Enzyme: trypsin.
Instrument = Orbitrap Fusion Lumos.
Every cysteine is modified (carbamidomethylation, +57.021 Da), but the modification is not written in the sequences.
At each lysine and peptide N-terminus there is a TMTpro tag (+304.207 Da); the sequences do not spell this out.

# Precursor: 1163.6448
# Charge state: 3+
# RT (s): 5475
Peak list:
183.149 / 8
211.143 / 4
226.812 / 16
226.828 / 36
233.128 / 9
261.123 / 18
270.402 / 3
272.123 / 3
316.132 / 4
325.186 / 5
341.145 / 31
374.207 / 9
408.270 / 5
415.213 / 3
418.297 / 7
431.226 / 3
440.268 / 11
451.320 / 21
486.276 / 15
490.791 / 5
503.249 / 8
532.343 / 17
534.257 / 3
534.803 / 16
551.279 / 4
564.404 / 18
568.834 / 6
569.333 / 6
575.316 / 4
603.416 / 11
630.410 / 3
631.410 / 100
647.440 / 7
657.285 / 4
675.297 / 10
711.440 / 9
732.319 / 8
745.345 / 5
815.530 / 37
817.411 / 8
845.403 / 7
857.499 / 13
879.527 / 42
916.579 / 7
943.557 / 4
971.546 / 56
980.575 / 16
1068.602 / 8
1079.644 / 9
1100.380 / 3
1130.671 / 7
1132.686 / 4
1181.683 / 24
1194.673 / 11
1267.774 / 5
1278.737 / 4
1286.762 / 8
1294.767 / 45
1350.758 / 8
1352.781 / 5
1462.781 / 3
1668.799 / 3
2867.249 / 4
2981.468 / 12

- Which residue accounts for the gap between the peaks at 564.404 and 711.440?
  Subtraction gives 147.036, which matches the residue mass of methionine (M) with oxidation (147.035).

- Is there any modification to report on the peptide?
  Yes; oxidation on M25.

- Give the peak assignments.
  y1 (451.32); y2 (564.40); y3 (711.44); y5 (879.53); y5(2+) (440.27); y6 (980.58); y6(2+) (490.79); y7 (1079.64); y8 (1194.67); y10 (1350.76); b1 (418.30); b2 (532.34); b3 (631.41); b5 (857.50); b6 (971.55); b7 (1068.60); b8 (1181.68); b9 (1294.77); y3-CH4SO (647.44); y5-CH4SO (815.53); y5-CH4SO(2+) (408.27); y6-CH4SO (916.58); y8-CH4SO (1130.67); y10-CH4SO (1286.76); a3 (603.42); a6 (943.56); internal PI-CO (183.15); internal PI (211.14); internal PY-CO (233.13); internal PY (261.12); internal GVD (272.12); internal PAM[Oxidation] (316.13); internal NPI (325.19); internal PEN (341.15); internal IPY (374.21); internal PYIE (503.25); internal PENPI (551.28); internal PYIEGD (675.30)

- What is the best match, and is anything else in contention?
  LNVPENPIIPYIEGDGIGVDVTPAM[Oxidation]LK - high, 99%

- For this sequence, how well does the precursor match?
  That is an error of -0.2 ppm, since the calculated m/z is 1163.6451.

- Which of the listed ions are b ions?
  b1, b2, b3, b5, b6, b7, b8 and b9.